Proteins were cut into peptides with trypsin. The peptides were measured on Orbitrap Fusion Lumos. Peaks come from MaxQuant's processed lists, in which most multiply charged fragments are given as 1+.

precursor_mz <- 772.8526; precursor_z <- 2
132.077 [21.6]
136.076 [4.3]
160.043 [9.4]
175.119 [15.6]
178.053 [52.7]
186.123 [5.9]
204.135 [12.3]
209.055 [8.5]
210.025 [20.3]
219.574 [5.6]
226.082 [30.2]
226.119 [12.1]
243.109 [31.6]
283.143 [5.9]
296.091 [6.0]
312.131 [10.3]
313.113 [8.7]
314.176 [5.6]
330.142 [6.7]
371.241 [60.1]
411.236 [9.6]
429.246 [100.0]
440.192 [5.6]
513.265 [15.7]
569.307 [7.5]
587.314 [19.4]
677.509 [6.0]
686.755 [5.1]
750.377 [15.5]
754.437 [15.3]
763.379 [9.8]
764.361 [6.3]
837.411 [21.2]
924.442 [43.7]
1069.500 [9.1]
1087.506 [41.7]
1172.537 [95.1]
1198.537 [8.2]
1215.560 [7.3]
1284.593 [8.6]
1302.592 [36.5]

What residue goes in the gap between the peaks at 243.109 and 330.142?
The interval measures 87.033 and matches serine (S), residue mass 87.032.

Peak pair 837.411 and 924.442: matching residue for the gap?
The gap is 87.031, which matches serine (S), residue mass 87.032.

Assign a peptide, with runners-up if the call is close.
NQSQYSSYGTPQGK
Probability correct: 99%
Runners-up: none close

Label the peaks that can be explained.
y4 429.246
y9 924.442
y10 1087.506
y12 1302.592
b2 243.109
b2-NH3 226.082
y8 837.411
y6 587.314
y5-NH3 513.265
y7 750.377
y2 204.135
int. PQ 226.119
b3-H2O 312.131
y4-H2O 411.236
y10-H2O 1069.500
b3-NH3 313.113
y12-H2O 1284.593
y11-NH3 1198.537
y6-H2O 569.307
y11 1215.560
b3 330.142
y2-H2O 186.123
b4-H2O 440.192
imm. Y 136.076

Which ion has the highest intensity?
m/z 429.246 is labelled y4, which refers to the last 4 residues (PQGK), charge 1+.